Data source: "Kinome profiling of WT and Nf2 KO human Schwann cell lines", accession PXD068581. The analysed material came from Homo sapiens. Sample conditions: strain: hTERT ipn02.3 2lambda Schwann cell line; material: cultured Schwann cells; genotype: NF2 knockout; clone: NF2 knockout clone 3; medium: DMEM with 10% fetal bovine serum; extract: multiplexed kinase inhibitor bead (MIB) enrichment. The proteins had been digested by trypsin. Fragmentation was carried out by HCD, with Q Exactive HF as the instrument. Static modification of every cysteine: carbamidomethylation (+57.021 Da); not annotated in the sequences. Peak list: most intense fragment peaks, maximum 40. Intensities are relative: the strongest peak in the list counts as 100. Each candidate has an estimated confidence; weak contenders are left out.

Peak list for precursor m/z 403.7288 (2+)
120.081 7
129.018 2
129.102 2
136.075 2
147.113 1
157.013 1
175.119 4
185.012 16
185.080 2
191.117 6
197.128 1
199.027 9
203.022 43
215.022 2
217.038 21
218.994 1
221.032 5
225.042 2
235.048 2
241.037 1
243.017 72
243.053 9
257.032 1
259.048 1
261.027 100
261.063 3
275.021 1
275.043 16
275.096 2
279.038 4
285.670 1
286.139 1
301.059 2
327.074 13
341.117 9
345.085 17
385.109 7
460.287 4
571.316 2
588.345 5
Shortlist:
1. AFQATLR (prob. 90%)
Mods: none
Chemical formula: C36H59N11O10
Share of listed intensity explained: 7%
Backbone bonds with an ion: 3 of 6
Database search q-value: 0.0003
Protein match: Integrator complex assembly factor BRAT1 (BRAT1, Q6PJG6)
Location: 470-476
Observed mass: 805.443 Da
Stretches of unproven order: A1-F2, A4-L6
Ions assigned:
120.081 7 Imm-F
129.018 2 unassigned
129.102 2 unassigned
136.075 2 unassigned
147.113 1 unassigned
157.013 1 unassigned
175.119 4 y(1)
185.012 16 unassigned
185.080 2 unassigned
191.117 6 a(2)
197.128 1 unassigned
199.027 9 unassigned
203.022 43 unassigned
215.022 2 unassigned
217.038 21 unassigned
218.994 1 unassigned
221.032 5 unassigned
225.042 2 unassigned
235.048 2 unassigned
241.037 1 unassigned
243.017 72 unassigned
243.053 9 unassigned
257.032 1 unassigned
259.048 1 unassigned
261.027 100 unassigned
261.063 3 unassigned
275.021 1 unassigned
275.043 16 unassigned
275.096 2 unassigned
279.038 4 unassigned
285.670 1 y(5)-H2O++
286.139 1 unassigned
301.059 2 unassigned
327.074 13 unassigned
341.117 9 unassigned
345.085 17 unassigned
385.109 7 unassigned
460.287 4 y(4)
571.316 2 y(5)-NH3
588.345 5 y(5)